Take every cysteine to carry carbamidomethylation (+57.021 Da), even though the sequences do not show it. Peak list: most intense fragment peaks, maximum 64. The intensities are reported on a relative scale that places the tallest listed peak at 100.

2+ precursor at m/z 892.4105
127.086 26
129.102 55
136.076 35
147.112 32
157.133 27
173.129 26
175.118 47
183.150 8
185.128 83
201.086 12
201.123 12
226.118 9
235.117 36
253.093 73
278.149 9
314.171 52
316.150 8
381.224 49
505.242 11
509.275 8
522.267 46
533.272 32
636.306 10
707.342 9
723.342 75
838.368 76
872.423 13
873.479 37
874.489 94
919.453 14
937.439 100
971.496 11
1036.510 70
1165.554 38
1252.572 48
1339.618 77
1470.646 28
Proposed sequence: IAEMSSEVVDSNPYSR
Assignment confidence: confident, 99%
Formula: C74H118N20O29S | Monoisotopic mass: 1782.8094 Da | Explained intensity: 60% | Bond coverage: 12 of 15 | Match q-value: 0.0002 | From protein: Ubiquitin-like modifier-activating enzyme 5 (DPMN_185405, A0A9D4DKB6) | Order not shown by the fragments: I1-A2, P13-S15
Identified fragments: 136.076 [imm(Y)], 157.133 [a2], 175.118 [y1], 185.128 [b2], 201.086 [internal AE], 314.171 [b3], 316.150 [internal SEV], 505.242 [y4-NH3], 522.267 [y4], 636.306 [y5], 723.342 [y6], 838.368 [y7], 937.439 [y8], 1036.510 [y9], 1165.554 [y10], 1252.572 [y11], 1339.618 [y12], 1470.646 [y13]

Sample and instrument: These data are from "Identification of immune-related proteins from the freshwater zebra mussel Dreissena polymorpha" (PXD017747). The sample comes from Dreissena polymorpha. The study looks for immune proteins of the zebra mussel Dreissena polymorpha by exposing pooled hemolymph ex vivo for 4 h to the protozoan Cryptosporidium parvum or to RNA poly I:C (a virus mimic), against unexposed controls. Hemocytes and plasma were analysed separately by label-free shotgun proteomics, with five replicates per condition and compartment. Digestion of the proteins employed trypsin. Instrument: Q Exactive HF.